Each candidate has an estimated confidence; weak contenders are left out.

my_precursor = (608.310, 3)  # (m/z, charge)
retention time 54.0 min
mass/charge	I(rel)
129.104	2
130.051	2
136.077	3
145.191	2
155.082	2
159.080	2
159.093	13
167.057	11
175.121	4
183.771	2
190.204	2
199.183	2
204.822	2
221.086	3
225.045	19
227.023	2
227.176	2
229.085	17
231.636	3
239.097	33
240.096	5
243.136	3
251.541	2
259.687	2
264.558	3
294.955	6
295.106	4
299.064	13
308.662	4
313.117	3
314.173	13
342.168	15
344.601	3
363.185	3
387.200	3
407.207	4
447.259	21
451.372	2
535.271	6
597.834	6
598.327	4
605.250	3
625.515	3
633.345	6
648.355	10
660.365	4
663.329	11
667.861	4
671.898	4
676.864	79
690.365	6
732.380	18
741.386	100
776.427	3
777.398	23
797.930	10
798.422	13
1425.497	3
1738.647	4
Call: [Acetyl]-GEIEGTYRVLQTAGMR (0.90)
Modifications: acetylation on the N-terminus
Elemental formula: C77H127N23O26S
Calculated mass: 1821.9043 Da
Matched intensity: 55%
Neutral mass: 1821.908 Da
Assignments:
| m/z | ion |
|---|---|
| 175.121 | y1 |
| 363.185 | y3 |
| 535.271 | y5 |
| 663.329 | y6 |
| 776.427 | y7 |
| 597.834 | y10(2+) |
| 648.355 | y11(2+) |
| 676.864 | y12(2+) |
| 741.386 | y13(2+) |
| 797.930 | y14(2+) |
| 229.085 | b2 |
| 342.168 | b3 |
| 667.861 | y12-18(2+) |
| 732.380 | y13-18(2+) |
| 314.173 | a3 |
| 243.136 | internal EI |
| 136.077 | immonium Y |

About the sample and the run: Organism(s): Homo sapiens. Digestion: trypsin. Fragmentation = HCD.